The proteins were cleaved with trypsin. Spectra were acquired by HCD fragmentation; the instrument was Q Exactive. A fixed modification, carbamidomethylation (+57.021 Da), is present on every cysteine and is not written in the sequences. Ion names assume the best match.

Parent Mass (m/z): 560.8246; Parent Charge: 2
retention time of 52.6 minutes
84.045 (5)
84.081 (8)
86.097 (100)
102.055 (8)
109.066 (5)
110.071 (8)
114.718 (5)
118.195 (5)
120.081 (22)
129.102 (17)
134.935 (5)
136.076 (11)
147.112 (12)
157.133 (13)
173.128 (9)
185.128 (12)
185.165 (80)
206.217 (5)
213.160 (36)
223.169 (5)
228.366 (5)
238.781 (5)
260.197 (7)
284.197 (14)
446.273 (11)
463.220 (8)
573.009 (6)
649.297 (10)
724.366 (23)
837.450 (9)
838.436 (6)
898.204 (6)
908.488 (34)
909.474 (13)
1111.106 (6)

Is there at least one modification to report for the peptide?
No.

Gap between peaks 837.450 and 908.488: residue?
The spacing of 71.038 matches alanine (A), whose residue mass is 71.037.

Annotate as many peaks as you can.
147.112 y1 +K
260.197 y2 +L
446.273 y3 +W
724.366 y5 +YD
837.450 y6 +I
908.488 y7 +A
213.160 b2 +LV
284.197 b3 +A
129.102 y1-H2O
185.165 a2
157.133 int(AI-CO)
185.128 int(AI)
463.220 int(AIYD)
84.081 immonium K-NH3
86.097 immonium L/I
136.076 immonium Y

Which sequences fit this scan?
* LVAIYDWLK [high, 99%]

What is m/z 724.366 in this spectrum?
Peak at m/z 724.366, assigned y5: the last 5 residues (YDWLK), charge 1+.